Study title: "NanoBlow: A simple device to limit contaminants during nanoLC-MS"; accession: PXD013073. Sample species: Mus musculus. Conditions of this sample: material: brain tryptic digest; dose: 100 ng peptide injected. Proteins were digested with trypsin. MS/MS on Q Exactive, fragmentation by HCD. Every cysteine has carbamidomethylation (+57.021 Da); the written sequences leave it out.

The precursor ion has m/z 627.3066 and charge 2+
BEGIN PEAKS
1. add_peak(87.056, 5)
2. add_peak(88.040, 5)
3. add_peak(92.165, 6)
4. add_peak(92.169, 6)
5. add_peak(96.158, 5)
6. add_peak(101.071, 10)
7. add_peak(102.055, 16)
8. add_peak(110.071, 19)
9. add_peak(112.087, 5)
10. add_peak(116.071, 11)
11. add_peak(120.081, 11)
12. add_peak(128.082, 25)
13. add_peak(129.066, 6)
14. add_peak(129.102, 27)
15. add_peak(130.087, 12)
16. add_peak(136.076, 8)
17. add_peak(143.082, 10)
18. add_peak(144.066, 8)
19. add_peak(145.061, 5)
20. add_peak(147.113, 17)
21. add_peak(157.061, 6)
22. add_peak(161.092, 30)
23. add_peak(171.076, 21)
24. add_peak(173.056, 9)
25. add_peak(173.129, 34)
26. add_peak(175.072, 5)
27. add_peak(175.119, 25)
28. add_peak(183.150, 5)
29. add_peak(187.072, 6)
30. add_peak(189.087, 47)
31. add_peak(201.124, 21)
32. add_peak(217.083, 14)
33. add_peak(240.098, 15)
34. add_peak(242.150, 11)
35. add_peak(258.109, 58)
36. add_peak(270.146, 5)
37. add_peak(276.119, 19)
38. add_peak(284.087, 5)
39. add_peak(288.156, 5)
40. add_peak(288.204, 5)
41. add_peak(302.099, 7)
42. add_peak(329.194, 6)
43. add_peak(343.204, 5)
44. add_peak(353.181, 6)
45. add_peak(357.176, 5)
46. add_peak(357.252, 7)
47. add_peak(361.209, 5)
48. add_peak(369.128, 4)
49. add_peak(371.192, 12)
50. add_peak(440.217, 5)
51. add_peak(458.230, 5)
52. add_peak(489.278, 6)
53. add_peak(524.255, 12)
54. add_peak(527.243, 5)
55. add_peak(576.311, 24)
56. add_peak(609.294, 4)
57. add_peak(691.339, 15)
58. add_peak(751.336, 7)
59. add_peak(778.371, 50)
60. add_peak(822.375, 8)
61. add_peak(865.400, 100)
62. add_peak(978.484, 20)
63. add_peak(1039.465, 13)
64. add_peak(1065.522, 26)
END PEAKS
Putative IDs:
#1 TSSLSSDSSNLR 99%
Theoretical neutral mass: 1252.5895 Da
Precursor error: +7.3 ppm
Intensity explained: 61%
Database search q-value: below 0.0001
Protein match: Dysbindin domain-containing protein 2 (Dbndd2, Q9CRD4)
Organism: Mus musculus
Neutral mass: 1252.599 Da
Order taken from the database: T1-S2, S9-N10
Fragment ions:
BEGIN PEAKS
1. add_peak(87.056, 5) "imm. N"
2. add_peak(88.040, 5) "imm. D"
3. add_peak(92.165, 6) "n/a"
4. add_peak(92.169, 6) "n/a"
5. add_peak(96.158, 5) "n/a"
6. add_peak(101.071, 10) "n/a"
7. add_peak(102.055, 16) "n/a"
8. add_peak(110.071, 19) "n/a"
9. add_peak(112.087, 5) "imm. R-NH3"
10. add_peak(116.071, 11) "n/a"
11. add_peak(120.081, 11) "n/a"
12. add_peak(128.082, 25) "n/a"
13. add_peak(129.066, 6) "n/a"
14. add_peak(129.102, 27) "n/a"
15. add_peak(130.087, 12) "n/a"
16. add_peak(136.076, 8) "n/a"
17. add_peak(143.082, 10) "n/a"
18. add_peak(144.066, 8) "n/a"
19. add_peak(145.061, 5) "n/a"
20. add_peak(147.113, 17) "n/a"
21. add_peak(157.061, 6) "int(SS-H2O)"
22. add_peak(161.092, 30) "a2"
23. add_peak(171.076, 21) "b2-H2O"
24. add_peak(173.056, 9) "n/a"
25. add_peak(173.129, 34) "int(SL-CO)"
26. add_peak(175.072, 5) "int(SS)"
27. add_peak(175.119, 25) "y1"
28. add_peak(183.150, 5) "n/a"
29. add_peak(187.072, 6) "n/a"
30. add_peak(189.087, 47) "b2"
31. add_peak(201.124, 21) "int(SL)"
32. add_peak(217.083, 14) "n/a"
33. add_peak(240.098, 15) "n/a"
34. add_peak(242.150, 11) "n/a"
35. add_peak(258.109, 58) "b3-H2O"
36. add_peak(270.146, 5) "int(SSL-H2O)"
37. add_peak(276.119, 19) "b3"
38. add_peak(284.087, 5) "n/a"
39. add_peak(288.156, 5) "int(SSL)"
40. add_peak(288.204, 5) "y2"
41. add_peak(302.099, 7) "n/a"
42. add_peak(329.194, 6) "n/a"
43. add_peak(343.204, 5) "n/a"
44. add_peak(353.181, 6) "n/a"
45. add_peak(357.176, 5) "n/a"
46. add_peak(357.252, 7) "n/a"
47. add_peak(361.209, 5) "n/a"
48. add_peak(369.128, 4) "n/a"
49. add_peak(371.192, 12) "b4-H2O"
50. add_peak(440.217, 5) "n/a"
51. add_peak(458.230, 5) "b5-H2O"
52. add_peak(489.278, 6) "y4"
53. add_peak(524.255, 12) "y10-H2O++"
54. add_peak(527.243, 5) "n/a"
55. add_peak(576.311, 24) "y5"
56. add_peak(609.294, 4) "n/a"
57. add_peak(691.339, 15) "y6"
58. add_peak(751.336, 7) "n/a"
59. add_peak(778.371, 50) "y7"
60. add_peak(822.375, 8) "n/a"
61. add_peak(865.400, 100) "y8"
62. add_peak(978.484, 20) "y9"
63. add_peak(1039.465, 13) "n/a"
64. add_peak(1065.522, 26) "y10"
END PEAKS